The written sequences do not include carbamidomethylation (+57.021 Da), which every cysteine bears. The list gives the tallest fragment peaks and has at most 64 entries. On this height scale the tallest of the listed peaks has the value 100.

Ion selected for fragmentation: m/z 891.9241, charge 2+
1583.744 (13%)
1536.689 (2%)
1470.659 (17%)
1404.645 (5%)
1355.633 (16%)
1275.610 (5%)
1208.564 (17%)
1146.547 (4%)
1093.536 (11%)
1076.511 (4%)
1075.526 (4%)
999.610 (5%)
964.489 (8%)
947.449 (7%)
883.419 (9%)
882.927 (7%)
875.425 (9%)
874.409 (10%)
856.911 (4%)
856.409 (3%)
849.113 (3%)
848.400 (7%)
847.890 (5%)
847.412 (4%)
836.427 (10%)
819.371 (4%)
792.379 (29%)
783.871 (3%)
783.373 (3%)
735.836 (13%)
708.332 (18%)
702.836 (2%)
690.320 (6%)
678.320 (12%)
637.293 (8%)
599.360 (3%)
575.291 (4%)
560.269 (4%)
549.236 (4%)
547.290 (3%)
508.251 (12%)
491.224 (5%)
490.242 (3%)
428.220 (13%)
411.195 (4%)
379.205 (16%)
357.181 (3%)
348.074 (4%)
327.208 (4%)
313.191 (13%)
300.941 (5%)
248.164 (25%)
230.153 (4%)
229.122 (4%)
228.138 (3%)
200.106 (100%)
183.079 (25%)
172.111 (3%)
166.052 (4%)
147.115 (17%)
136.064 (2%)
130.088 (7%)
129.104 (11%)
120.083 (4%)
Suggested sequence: AQLDFDEQKAEEMTK, 0.99
Calculated mass: 1781.8142 Da
Precursor error: +10.9 ppm
From protein: Signal recognition particle protein (ffh, A0A2R8A0P3)
Location: 308-322
Neutral mass: 1781.834 Da
Peak identities: 147.12 (y1) | 248.16 (y2) | 379.21 (y3) | 508.25 (y4) | 637.29 (y5) | 708.33 (y6) | 836.43 (y7) | 964.49 (y8) | 1093.54 (y9) | 1208.56 (y10) | 1355.63 (y11) | 678.32 (y11(2+)) | 1470.66 (y12) | 735.84 (y12(2+)) | 1583.74 (y13) | 792.38 (y13(2+)) | 856.41 (y14(2+)) | 200.11 (b2) | 313.19 (b3) | 428.22 (b4) | 575.29 (b5) | 690.32 (b6) | 819.37 (b7) | 1075.53 (b9) | 1275.61 (b11) | 1404.65 (b12) | 129.10 (y1-18) | 130.09 (y1-17) | 230.15 (y2-18) | 490.24 (y4-18) | 491.22 (y4-17) | 1076.51 (y9-17) | 783.37 (y13-18(2+)) | 783.87 (y13-17(2+)) | 847.89 (y14-17(2+)) | 183.08 (b2-17) | 411.20 (b4-17) | 172.11 (a2) | 882.93 (parent-18(2+)) | 883.42 (parent-17(2+)) | 229.12 (internal LD) | 357.18 (internal QLD) | 120.08 (imm. F) | 856.91 (y14(2+) iso1)

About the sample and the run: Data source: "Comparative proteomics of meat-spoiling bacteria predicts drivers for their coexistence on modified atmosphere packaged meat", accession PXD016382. Experimental condition: material: bacterial cells; medium: meat simulation medium; time: exponential growth phase. Digestion of the proteins employed trypsin. Spectra from Q Exactive HF-X, fragmentation method HCD.